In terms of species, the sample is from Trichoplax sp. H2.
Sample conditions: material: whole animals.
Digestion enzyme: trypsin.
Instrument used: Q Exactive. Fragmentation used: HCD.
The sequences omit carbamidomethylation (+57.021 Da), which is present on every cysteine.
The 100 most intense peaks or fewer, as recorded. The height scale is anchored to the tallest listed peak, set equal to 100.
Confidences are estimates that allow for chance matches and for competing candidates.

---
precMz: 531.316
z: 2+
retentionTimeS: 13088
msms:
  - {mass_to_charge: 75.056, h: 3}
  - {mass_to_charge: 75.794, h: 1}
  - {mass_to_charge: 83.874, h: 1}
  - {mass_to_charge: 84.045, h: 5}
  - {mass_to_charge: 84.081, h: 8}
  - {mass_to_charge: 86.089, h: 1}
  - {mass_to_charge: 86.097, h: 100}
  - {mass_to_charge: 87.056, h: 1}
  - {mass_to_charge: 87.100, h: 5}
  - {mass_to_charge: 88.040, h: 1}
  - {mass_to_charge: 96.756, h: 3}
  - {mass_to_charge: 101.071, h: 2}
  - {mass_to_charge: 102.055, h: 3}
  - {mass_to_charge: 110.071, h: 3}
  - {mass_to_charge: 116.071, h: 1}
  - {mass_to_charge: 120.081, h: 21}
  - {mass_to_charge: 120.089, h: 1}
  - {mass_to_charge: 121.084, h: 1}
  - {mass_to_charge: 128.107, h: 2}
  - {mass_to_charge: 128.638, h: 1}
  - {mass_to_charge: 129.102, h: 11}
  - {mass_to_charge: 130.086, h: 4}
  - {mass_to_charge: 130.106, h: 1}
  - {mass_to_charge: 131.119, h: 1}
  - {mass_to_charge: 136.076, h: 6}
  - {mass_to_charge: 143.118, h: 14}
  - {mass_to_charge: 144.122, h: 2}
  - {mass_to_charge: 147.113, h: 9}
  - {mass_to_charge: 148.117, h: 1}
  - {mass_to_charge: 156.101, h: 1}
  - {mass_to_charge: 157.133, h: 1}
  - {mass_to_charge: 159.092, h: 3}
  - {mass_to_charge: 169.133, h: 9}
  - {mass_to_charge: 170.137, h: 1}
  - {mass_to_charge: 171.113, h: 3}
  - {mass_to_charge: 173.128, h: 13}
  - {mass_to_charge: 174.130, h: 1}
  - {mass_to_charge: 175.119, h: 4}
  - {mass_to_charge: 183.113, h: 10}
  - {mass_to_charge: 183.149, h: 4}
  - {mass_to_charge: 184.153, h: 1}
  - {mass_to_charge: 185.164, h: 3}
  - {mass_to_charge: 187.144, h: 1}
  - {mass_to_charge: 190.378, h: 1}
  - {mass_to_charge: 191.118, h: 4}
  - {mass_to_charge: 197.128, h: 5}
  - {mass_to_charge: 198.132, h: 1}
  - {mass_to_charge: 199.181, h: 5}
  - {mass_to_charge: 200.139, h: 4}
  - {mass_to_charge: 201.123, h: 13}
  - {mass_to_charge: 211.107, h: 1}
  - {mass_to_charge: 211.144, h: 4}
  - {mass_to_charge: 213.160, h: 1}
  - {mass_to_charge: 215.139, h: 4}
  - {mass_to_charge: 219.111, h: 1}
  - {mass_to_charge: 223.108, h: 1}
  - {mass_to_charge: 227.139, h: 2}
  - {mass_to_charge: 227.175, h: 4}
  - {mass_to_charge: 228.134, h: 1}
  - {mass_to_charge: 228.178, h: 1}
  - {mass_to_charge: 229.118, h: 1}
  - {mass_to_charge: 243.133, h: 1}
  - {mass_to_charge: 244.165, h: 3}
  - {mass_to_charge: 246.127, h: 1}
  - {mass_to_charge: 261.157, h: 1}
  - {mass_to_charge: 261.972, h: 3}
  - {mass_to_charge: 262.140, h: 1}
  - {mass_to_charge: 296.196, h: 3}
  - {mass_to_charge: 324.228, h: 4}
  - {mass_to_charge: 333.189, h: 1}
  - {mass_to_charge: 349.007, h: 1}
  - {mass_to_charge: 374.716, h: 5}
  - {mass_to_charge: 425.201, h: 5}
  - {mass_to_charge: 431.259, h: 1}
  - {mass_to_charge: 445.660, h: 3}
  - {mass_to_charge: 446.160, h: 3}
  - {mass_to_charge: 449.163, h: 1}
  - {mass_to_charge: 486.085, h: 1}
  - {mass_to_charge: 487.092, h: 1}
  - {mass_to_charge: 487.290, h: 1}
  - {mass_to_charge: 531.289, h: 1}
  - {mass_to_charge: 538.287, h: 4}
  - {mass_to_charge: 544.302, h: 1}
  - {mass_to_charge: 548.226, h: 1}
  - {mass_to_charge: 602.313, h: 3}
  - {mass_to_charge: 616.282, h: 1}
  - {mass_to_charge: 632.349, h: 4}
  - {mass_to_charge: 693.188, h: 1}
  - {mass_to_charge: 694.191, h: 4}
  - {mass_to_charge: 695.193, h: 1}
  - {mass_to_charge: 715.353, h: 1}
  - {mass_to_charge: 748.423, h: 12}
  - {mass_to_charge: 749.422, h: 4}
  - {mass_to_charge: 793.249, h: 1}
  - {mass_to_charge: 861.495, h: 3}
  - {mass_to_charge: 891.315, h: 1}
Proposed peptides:
1. VTIPILYDK 99%
Share of listed intensity explained: 63%
Bonds covered: 6 of 8
Protein match: GST C-terminal domain-containing protein (TRIADDRAFT_25188, B3RX24)
Location: 116-124
Observed mass: 1060.617 Da
Labelled peaks:
m/z 147.11: y1
m/z 262.14: y2
m/z 425.20: y3
m/z 538.29: y4
m/z 748.42: y6
m/z 374.72: y6^2
m/z 431.26: y7^2
m/z 201.12: b2
m/z 129.10: y1-18
m/z 130.09: y1-17
m/z 183.11: b2-18
m/z 296.20: b3-18
m/z 173.13: a2
m/z 183.15: IP-28 internal
m/z 187.14: TI-28 internal
m/z 197.13: TI-18 internal
m/z 199.18: IL-28 internal
m/z 211.14: IP internal
m/z 215.14: TI internal
m/z 227.18: IL internal
m/z 324.23: IPI internal
m/z 487.29: PILY internal
m/z 84.08: imm. K-17
m/z 86.10: imm. L/I
m/z 88.04: imm. D
m/z 136.08: imm. Y
m/z 87.10: imm. L/I+i
m/z 130.11: y1-18+i
m/z 148.12: y1+i
m/z 174.13: a2+i
m/z 184.15: IP-28 internal+i
m/z 198.13: TI-18 internal+i
m/z 228.18: IL internal+i
m/z 749.42: y6+i